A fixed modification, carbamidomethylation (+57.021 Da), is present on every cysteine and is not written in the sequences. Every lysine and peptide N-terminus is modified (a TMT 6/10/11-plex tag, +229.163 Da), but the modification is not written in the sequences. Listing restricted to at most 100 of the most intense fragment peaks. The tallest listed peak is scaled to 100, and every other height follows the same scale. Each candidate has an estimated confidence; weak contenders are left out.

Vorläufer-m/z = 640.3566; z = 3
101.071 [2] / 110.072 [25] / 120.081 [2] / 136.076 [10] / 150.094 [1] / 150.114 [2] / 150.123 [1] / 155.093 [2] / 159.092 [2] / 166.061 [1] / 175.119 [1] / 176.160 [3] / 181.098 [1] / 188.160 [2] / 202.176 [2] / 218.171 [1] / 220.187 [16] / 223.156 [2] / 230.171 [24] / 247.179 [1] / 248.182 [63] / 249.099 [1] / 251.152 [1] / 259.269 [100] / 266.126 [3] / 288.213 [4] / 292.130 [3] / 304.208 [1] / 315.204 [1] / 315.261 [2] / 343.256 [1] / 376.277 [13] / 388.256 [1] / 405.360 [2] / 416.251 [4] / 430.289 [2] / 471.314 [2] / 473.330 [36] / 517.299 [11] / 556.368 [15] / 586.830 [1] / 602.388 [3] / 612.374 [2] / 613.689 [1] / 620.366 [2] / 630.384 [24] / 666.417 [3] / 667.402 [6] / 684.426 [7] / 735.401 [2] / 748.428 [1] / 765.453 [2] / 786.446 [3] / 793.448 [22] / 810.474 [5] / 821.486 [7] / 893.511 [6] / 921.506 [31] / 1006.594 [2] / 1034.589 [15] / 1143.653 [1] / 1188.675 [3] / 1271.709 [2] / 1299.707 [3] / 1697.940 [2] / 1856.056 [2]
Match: WTIYQLHQM(ox)PK
Probability correct: 0.99
Other contenders: n/a
Modified residues: oxidation on M9 | Molecular formula: C84[13C]8H141N19[15N]2O21S | Theoretical neutral mass: 1918.0541 Da | Explained intensity: 51% | Bonds covered: 10 of 10 | Source protein: Uncharacterized protein YlbN (ylbN, O34445) | Protein's organism: Bacillus subtilis | Precursor neutral mass: 1918.048 Da
Peak identities: 473.330 y2, 921.506 b5, 110.072 imm H, 230.171 intact tag, 630.384 b3, 793.448 b4, 1034.589 b6, 556.368 y3-64, 376.277 y1, 517.299 b2, 136.076 imm Y, 684.426 y4-64, 821.486 y5-64, 893.511 a5, 416.251 b1, 1299.707 b8, 602.388 a3, 1006.594 a6, 765.453 a4, 101.071 imm Q, 620.366 y3, 612.374 b3-18, 1271.709 a8, 159.092 imm W, 388.256 a1, 748.428 y4

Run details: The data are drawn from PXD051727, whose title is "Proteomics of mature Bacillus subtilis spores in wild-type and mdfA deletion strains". The sample derives from Bacillus subtilis PY79. The sample: strain: PY79; material: mature spores; extract: high pH reversed-phase peptide fraction; fraction: 8. Digestion of the proteins employed trypsin. Instrument used: Orbitrap Fusion.